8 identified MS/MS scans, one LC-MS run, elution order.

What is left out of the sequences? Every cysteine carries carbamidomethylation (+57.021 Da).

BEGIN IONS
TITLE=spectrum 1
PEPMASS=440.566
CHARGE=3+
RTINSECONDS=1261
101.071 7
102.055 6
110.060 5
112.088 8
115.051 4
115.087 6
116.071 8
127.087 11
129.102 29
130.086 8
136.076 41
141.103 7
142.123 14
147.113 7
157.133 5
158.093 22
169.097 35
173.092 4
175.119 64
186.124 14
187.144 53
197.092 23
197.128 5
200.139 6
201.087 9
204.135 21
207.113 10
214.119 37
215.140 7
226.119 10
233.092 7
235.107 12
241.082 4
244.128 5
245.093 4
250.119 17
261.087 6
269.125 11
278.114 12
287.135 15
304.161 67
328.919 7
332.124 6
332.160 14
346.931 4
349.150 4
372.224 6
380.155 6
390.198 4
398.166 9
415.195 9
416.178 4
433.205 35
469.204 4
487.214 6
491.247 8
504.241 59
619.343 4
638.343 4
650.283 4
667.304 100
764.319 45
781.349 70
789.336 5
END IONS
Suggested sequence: ITISGNDKTADGK, probable, 90%
PTMs: none | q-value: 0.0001
Assignments: 129.102: y1-H2O | 130.086: y1-NH3 | 147.113: y1 | 186.124: y2-H2O | 187.144: a2 | 197.128: b2-H2O | 204.135: y2 | 215.140: b2 | 390.198: y4 | 491.247: y5 | 619.343: y6
Further peaks fit a co-eluting peptide: VNYAEER, charge 2, m/z 440.71; its peaks: 175.119: y1 | 214.119: b2 | 304.161: y2 | 433.205: y3 | 504.241: y4 | 667.304: y5 | 781.349: y6

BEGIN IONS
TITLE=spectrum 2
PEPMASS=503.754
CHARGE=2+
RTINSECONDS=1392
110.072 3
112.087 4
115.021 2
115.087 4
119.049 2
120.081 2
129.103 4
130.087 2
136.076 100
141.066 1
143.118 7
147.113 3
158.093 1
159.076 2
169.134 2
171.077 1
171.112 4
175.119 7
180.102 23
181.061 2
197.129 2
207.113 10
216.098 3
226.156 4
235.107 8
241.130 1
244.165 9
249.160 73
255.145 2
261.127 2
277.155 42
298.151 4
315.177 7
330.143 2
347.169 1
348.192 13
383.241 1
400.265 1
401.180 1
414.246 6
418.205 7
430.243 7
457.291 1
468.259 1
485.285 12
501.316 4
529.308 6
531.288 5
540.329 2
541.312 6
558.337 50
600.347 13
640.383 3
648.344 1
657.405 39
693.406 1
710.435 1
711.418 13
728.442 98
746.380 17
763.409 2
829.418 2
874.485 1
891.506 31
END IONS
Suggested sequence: LM(ox)SQIAGDR, probable, 90%
PTMs: oxidation on M2 | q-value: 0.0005
Assignments: 112.087: imm. R-NH3 | 158.093: y1-NH3 | 175.119: y1 | 197.129: b2-CH4SO | 261.127: b2 | 347.169: y3 | 401.180: y4-NH3 | 418.205: y4 | 531.288: y5 | 746.380: y7 | 829.418: y8-CH4SO
Further peaks fit a co-eluting peptide: IYAVGTRPK, charge 2, m/z 502.80; its peaks: 147.113: y1 | 244.165: y2 | 277.155: b2 | 348.192: b3 | 400.265: y3 | 501.316: y4 | 558.337: y5 | 657.405: y6 | 728.442: y7 | 891.506: y8

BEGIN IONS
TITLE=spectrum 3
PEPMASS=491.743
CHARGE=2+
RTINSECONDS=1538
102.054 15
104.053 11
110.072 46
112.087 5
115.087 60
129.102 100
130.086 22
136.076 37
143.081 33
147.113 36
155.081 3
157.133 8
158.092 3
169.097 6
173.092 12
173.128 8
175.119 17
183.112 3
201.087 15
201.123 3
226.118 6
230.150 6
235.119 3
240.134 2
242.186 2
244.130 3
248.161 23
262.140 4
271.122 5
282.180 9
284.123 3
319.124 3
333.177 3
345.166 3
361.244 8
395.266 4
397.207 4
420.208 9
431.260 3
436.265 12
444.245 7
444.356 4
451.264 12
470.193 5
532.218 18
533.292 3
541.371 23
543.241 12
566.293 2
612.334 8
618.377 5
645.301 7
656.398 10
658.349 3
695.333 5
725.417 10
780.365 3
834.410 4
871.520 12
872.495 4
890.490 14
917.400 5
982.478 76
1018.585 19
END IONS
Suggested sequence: MREDLYR, probable, 90%
PTMs: none | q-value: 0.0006
Assignments: 102.054: imm. E | 104.053: imm. M | 112.087: imm. R-NH3 | 136.076: imm. Y | 158.092: y1-NH3 | 175.119: y1 | 271.122: b2-NH3 | 451.264: y3 | 532.218: b4 | 566.293: y4 | 645.301: b5 | 695.333: y5 | 834.410: y6-NH3 | 982.478: prec

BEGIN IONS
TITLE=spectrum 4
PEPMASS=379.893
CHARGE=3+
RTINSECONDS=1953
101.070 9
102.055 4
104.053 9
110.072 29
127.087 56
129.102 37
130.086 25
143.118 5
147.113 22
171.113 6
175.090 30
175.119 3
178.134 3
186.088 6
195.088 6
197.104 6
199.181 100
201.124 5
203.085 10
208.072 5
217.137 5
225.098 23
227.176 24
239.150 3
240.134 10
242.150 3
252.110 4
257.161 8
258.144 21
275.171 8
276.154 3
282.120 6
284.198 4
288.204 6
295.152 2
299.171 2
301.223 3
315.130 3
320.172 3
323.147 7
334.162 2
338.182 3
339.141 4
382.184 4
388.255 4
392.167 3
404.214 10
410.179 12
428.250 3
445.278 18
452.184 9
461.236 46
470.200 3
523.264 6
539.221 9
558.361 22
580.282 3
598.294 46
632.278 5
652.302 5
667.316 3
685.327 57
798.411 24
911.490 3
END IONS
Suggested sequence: IILLSHGGAEK, secure, 99%
PTMs: none | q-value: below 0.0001
Assignments: 102.055: imm. E | 110.072: imm. H | 129.102: y1-H2O | 130.086: y1-NH3 | 147.113: y1 | 186.088: int(GGA) | 195.088: int(HG) | 197.104: int(SH-CO) | 199.181: a2 | 201.124: int(LS) | 225.098: int(SH) | 227.176: b2 | 252.110: int(HGG) | 258.144: y2-H2O | 276.154: y2 | 282.120: int(SHG) | 315.130: int(GGAE) | 320.172: int(LSH-H2O) | 323.147: int(HGGA) | 334.162: y7-H2O 2+ | 338.182: int(LSH) | 339.141: int(SHGG) | 404.214: y4 | 461.236: y5 | 580.282: y6-H2O | 598.294: y6 | 667.316: y7-H2O | 685.327: y7 | 798.411: y8 | 911.490: y9

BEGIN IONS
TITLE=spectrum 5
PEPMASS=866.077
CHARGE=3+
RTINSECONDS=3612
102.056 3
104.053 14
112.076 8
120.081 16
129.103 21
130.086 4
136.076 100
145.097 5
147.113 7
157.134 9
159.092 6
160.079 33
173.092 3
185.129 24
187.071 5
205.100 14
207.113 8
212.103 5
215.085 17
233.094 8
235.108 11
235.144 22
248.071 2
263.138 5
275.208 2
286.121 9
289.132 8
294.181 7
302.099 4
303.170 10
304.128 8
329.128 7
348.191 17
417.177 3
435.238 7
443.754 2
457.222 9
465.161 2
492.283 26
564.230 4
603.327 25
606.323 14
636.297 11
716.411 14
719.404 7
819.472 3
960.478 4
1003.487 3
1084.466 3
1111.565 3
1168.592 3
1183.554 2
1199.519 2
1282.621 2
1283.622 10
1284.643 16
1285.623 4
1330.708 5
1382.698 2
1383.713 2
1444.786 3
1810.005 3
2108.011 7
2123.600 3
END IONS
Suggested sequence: MTAGETWESCIKEIEDLPACKK, probable, 90%
PTMs: only the fixed ones | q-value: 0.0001
Assignments: 102.056: imm. E | 104.053: imm. M | 129.103: y1-H2O | 130.086: y1-NH3 | 147.113: y1 | 159.092: imm. W | 205.100: a2 | 215.085: b2-H2O | 233.094: b2 | 275.208: y2 | 286.121: b3-H2O | 304.128: b3 | 329.128: int(PAC) | 417.177: int(ETW) | 435.238: y3 | 457.222: int(PACK) | 603.327: y5 | 716.411: y6 | 960.478: y8 | 1003.487: y16 2+ | 1330.708: y11

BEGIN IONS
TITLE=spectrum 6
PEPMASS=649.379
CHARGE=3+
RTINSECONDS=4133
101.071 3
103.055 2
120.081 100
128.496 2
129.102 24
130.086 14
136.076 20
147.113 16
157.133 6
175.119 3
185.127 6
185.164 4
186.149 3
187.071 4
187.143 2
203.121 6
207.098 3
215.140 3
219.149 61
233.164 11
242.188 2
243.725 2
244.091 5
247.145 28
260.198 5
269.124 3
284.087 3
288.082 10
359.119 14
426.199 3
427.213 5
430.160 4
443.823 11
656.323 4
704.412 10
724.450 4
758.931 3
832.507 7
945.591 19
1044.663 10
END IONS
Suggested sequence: VFIADGDALVLKTETLLK, probable, 90%
PTMs: none | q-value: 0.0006
Assignments: 120.081: imm. F | 129.102: y1-H2O | 130.086: y1-NH3 | 147.113: y1 | 157.133: int(IA-CO) | 185.127: int(IA) | 187.071: int(AD) | 187.143: y3 2+ | 215.140: int(TL) | 219.149: a2 | 242.188: y2-H2O | 244.091: int(ADG) | 247.145: b2 | 260.198: y2 | 288.082: int(DGD) | 359.119: int(ADGD) | 704.412: y6 | 832.507: y7 | 945.591: y8 | 1044.663: y9

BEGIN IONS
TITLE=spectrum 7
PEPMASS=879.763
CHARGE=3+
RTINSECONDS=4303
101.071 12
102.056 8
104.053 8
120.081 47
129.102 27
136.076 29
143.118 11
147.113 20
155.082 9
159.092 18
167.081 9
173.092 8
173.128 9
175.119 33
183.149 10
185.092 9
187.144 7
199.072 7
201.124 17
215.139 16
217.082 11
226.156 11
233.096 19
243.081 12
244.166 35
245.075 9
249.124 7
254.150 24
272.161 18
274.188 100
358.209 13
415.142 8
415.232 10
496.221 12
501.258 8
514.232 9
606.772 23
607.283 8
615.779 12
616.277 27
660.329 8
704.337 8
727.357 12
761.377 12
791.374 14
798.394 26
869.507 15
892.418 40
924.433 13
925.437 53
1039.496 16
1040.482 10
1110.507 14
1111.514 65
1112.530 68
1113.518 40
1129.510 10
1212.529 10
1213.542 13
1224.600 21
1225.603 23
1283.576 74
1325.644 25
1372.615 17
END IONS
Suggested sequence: TPSIEQAASEDTAAILFTSGTMGNPK, probable, 90%
PTMs: none | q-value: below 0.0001
Assignments: 101.071: imm. Q | 102.056: imm. E | 104.053: imm. M | 120.081: imm. F | 129.102: y1-H2O | 147.113: y1 | 226.156: y2-H2O | 244.166: y2 | 358.209: y3 | 415.232: y4 | 660.329: y13-NH3 2+ | 704.337: y7 | 727.357: b7 | 791.374: y8 | 798.394: b8 | 892.418: y9 | 1039.496: y10 | 1111.514: y22-NH3 2+ | 1129.510: b11 | 1212.529: b12-H2O | 1213.542: b12-NH3 | 1283.576: b13-H2O | 1372.615: b14

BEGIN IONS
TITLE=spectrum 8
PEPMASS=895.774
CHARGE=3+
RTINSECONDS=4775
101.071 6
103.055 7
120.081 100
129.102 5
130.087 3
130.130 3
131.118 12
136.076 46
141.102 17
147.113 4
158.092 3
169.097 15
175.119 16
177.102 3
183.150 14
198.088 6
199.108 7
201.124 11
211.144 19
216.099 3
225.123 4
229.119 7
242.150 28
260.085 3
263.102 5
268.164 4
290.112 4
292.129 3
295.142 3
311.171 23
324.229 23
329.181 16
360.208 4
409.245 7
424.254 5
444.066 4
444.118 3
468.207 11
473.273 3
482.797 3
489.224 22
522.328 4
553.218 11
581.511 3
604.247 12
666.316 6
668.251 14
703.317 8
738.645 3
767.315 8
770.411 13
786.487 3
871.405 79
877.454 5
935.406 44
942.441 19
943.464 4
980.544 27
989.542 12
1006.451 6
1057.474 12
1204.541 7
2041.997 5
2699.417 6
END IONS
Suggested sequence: IQSLPTPLLYSGFFDAPAVDACM(ox)R, probable, 90%
PTMs: oxidation on M23 | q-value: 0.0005
Assignments: 101.071: imm. Q | 120.081: imm. F | 136.076: imm. Y | 141.102: int(AP-CO) | 158.092: y1-NH3 | 169.097: int(AP) | 175.119: y1 | 183.150: int(LP-CO) | 198.088: int(QS-H2O) | 199.108: int(PT) | 201.124: int(SL) | 211.144: int(LP) | 216.099: int(QS) | 225.123: b2-NH3 | 242.150: b2 | 263.102: int(FD) | 268.164: int(PAV) | 292.129: int(SGF) | 295.142: int(FF) | 311.171: b3-H2O | 324.229: int(PLL) | 329.181: b3 | 409.245: int(LPTP) | 424.254: b4-H2O | 468.207: y8 2+ | 489.224: y4-CH4SO | 522.328: int(PTPLL) | 553.218: y4 | 604.247: y5-CH4SO | 668.251: y5 | 703.317: y6-CH4SO | 767.315: y6 | 871.405: y8-CH4SO | 935.406: y8 | 942.441: y9-CH4SO | 1006.451: y9 | 1057.474: y10-CH4SO | 1204.541: y11-CH4SO

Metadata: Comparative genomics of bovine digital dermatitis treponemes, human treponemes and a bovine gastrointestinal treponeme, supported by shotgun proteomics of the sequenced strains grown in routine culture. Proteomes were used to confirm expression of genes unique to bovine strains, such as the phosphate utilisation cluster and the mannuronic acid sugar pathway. The sample was digested using trypsin. Spectra were acquired on Q Exactive.